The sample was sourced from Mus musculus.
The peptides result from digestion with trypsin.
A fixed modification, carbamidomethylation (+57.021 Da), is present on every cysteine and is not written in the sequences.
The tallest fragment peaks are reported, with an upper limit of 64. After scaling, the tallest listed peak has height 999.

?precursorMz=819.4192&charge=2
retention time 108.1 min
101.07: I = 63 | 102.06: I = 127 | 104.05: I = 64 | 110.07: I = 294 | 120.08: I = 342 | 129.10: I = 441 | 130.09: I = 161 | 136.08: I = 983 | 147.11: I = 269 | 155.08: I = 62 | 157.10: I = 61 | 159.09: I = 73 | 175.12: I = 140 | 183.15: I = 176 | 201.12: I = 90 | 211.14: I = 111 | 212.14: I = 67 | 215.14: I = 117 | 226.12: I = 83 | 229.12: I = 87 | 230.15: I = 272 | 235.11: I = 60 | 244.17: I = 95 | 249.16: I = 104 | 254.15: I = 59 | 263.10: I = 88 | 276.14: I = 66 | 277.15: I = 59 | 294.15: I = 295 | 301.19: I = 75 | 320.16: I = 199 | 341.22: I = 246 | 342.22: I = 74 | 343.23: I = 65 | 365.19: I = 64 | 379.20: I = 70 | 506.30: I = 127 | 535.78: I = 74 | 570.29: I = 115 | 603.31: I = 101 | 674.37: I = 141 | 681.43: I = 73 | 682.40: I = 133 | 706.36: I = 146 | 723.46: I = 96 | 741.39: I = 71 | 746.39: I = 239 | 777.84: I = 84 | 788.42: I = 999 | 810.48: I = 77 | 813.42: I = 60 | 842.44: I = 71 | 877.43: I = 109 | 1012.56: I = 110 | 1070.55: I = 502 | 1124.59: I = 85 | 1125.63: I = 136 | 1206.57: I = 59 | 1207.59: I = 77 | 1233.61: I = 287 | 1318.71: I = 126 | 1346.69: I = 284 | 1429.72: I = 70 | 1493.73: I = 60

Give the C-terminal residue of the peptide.
That is lysine (K).

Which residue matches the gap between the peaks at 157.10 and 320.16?
The difference is 163.06, which corresponds to tyrosine (Y), residue mass 163.06.

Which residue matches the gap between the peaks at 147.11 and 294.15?
The spacing of 147.04 matches methionine (M) with oxidation, whose residue mass is 147.04.

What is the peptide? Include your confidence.
GVYLTNIMPQGVAM[Oxidation]K
Estimated confidence: secure, 99%
Not ruled out: nothing close

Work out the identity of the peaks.
147.11 → y1
294.15 → y2
365.19 → y3
746.39 → y7
877.43 → y8
157.10 → b2
320.16 → b3
130.09 → y1-NH3
230.15 → y2-CH4SO
276.14 → y2-H2O
301.19 → y3-CH4SO
129.10 → a2
101.07 → imm. Q
104.05 → imm. M
136.08 → imm. Y

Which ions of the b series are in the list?
b2 and b3.